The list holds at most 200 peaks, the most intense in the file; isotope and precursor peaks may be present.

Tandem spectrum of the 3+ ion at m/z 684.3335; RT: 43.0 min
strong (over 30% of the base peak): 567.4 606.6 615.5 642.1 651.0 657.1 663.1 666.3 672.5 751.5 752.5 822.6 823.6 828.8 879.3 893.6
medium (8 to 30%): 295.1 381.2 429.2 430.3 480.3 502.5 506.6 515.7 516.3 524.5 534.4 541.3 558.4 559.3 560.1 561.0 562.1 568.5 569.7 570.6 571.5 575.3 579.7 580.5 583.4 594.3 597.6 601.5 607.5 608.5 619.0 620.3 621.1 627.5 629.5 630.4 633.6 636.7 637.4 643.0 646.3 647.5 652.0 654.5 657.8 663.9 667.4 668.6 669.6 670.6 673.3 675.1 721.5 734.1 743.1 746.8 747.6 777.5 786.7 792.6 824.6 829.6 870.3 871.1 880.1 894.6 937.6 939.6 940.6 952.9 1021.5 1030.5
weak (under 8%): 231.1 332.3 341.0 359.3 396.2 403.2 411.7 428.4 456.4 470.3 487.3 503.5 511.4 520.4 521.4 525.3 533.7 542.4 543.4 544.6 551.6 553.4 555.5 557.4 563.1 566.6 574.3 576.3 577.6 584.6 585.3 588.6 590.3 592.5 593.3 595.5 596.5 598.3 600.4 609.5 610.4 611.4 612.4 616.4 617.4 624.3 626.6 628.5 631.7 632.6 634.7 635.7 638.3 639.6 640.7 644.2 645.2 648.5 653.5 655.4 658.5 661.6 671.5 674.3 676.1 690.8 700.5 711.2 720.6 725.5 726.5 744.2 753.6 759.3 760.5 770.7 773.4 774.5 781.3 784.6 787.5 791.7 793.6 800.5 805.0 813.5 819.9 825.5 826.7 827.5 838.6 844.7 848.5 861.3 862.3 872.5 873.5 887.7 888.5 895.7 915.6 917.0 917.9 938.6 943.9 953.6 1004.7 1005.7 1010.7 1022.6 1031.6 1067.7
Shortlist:
1. M[+15.9949]M[+15.9949]TYLKDDQAAALSVYAK | near certain
Elemental formula: C89H143N21O30S2; Precursor error: +1.7 ppm; Matched intensity: 34%; Bonds covered: 10 of 17; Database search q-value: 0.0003; Order taken from the database: Y4-L5, K6-D8, A12-L13, Y16-K18
Explained peaks: b2 (295.1); y3 (381.2); b3 (396.2); y4 (480.3); b4-H2O (541.3); y5 (567.4); y5 isotope (568.5); b10-H2O^2+ (606.6); b10^2+ (615.5); b11^2+ (651.0); b5 (672.5); b13^2+ (743.1); y7 (751.5); y7 isotope (752.5); b14^2+ (786.7); y8 (822.6); y8 isotope (823.6); y15^2+ (828.8); y16^2+ (879.3); y9 (893.6); y9 isotope (894.6); b8 (1030.5); b8 isotope (1031.6)

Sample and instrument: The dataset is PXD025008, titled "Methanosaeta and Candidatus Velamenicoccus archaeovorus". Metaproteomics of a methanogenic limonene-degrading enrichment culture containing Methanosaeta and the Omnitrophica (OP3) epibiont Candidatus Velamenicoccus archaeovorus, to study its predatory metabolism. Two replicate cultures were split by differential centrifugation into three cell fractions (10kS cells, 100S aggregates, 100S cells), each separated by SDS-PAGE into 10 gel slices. Recorded for this sample: run type: fraction series; organism: Methanosaeta and Candidatus Velamenicoccus archaeovorus (enrichment culture); material: cells; medium: methanogenic medium with limonene as carbon source; fraction: gel slice 10. The protein sample was treated with trypsin for digestion. Instrument: LTQ Orbitrap Velos, CID. Expect fragment mass errors of up to 0.5 m/z.